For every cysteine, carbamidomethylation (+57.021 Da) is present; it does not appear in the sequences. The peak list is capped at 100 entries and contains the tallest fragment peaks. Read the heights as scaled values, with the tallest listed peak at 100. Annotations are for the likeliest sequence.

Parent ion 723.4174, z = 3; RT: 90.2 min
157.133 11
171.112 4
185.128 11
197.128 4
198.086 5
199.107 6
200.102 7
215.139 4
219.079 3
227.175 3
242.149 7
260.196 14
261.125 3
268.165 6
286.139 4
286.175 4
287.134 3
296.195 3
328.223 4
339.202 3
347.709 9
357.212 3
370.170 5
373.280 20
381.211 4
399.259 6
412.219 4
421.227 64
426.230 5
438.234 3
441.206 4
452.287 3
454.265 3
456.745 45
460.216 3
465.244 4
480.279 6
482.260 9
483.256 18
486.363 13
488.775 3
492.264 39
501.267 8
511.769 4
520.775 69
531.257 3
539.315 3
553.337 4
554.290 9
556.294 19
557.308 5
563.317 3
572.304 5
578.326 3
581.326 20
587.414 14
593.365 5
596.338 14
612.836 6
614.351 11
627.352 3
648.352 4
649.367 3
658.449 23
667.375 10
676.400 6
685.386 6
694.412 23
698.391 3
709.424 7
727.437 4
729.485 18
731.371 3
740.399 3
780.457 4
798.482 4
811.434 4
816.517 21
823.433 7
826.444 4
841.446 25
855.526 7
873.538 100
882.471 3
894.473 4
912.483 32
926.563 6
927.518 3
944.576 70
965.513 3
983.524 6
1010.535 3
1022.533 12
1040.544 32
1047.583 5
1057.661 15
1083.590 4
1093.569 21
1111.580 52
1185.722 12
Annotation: 873.538 y9, 944.576 y10, 1111.580 b12, 1040.544 b11, 912.483 b9, 841.446 b8, 694.412 b7, 658.449 y6, 1093.569 b12-H2O, 816.517 y8, 581.326 b6, 373.280 y3, 729.485 y7, 1057.661 y11, 587.414 y5, 260.196 y2, 486.363 y4, 1185.722 y13, 1022.533 b11-H2O, 185.128 int AL, 157.133 int AL-CO, 482.260 b5, 855.526 y9-H2O, 242.149 int GAL, 823.433 b8-H2O, 200.102 int AAG, 983.524 b10, 199.107 b2, 926.563 y10-H2O, 268.165 int ATL-H2O, 480.279 int PSPVV, 676.400 b7-H2O, 399.259 int ATLL, 1047.583 b12-CH4SO, 593.365 y13(2+), 197.128 int PV, 381.211 int PSPV, 894.473 b9-H2O, 328.223 int TLL, 553.337 a6, 1083.590 a12, 171.112 a2, 286.175 int ATL, 215.139 int TL, 286.139 b3, 296.195 int PVV, 287.134 int AGSA, 227.175 int LL, 261.125 int LM(+15.99), 563.317 b6-H2O, 454.265 a5, 357.212 int AATL, 627.352 int PVVLM(+15.99)A, 219.079 int M(+15.99)A, 965.513 b10-H2O
Hits:
1. TPSPVVLM(+15.99)AAGALAGSAATLLLK, leaning, 80%
2. PTSPVVLM(+15.99)AAGALAGSAATLLLK, doubtful, 15%
Two adjacent residues could be the other way round.
Observed mass: 2167.230 Da

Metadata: The sample was prepared from Phaeodactylum tricornutum. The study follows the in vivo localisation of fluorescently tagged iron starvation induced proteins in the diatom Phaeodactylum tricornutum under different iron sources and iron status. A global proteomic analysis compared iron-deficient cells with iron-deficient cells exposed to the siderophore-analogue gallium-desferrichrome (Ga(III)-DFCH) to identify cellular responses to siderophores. Sample details: material: cells. Proteins were digested with trypsin. Spectrometer: Q Exactive Plus.